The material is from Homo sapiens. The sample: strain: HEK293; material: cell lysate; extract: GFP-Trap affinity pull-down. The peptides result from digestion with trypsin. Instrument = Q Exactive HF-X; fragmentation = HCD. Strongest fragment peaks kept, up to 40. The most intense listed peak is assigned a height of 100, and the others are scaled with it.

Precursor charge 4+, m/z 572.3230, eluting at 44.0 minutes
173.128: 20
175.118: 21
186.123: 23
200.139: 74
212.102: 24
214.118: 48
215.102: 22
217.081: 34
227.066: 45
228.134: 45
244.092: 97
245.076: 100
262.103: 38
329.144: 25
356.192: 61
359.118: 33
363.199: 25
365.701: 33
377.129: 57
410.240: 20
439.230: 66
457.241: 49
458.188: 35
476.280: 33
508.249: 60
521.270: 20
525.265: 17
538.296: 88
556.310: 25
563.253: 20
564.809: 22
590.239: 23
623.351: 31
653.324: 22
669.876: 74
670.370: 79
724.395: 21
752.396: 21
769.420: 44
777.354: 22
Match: KLAAGHELQPLAIVDQRPSSR
Posterior probability: 0.60
Next best: nothing close
Fragment annotation:
175.118 → y1
365.701 → y6++
564.809 → y10++
669.876 → y12++